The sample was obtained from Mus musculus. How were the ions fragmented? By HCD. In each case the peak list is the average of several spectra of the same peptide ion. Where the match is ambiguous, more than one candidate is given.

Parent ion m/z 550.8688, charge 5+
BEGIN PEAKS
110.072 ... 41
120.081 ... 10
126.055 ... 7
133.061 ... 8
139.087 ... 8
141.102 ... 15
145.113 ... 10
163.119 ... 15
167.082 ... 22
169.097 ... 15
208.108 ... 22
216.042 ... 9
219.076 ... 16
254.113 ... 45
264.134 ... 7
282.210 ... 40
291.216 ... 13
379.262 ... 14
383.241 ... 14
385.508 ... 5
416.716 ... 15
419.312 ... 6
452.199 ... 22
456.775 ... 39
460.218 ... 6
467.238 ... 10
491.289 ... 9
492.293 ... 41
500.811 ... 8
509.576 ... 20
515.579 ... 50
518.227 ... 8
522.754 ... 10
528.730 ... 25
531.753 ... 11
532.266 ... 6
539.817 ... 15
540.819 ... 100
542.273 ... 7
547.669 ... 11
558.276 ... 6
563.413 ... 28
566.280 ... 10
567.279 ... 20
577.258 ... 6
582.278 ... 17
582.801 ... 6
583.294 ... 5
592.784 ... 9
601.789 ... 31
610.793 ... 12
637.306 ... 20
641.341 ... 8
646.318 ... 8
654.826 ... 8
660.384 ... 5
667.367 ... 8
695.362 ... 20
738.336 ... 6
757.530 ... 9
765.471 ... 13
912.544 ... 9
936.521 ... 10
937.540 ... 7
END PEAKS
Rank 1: [iTRAQ4plex]-HDAGGIHTEASADS[Phospho]PPAFSDK[iTRAQ4plex]K[iTRAQ4plex] - favoured, 75%; [iTRAQ4plex]-HDAGGIHTEAS[Phospho]ADSPPAFSDK[iTRAQ4plex]K[iTRAQ4plex] - outside chance, 20%
The doubt is over which residue is modified.
From protein: Tyrosine-protein phosphatase non-receptor type 12 (Ptpn12, P35831)
Annotated peaks, taking the likeliest candidate:
110.072	H immonium
120.081	F immonium
141.102	internal-PA-CO
145.113	whole tag
169.097	internal-PA
282.210	y2 2+
291.216	y1
383.241	y4 2+
416.716	b7 2+
456.775	y5 2+
467.238	b8 2+
492.293	y6 2+
518.227	internal-PAFSD
522.754	b9-H2O 2+
540.819	y7 2+
558.276	b10-H2O 2+
563.413	y2
567.279	b10 2+
582.278	b5
601.789	b11-H2O 2+
610.793	b11 2+
637.306	b12-H2O 2+
646.318	b12 2+
667.367	a6
695.362	b6
738.336	b14-H3PO4 2+
765.471	y4
912.544	y5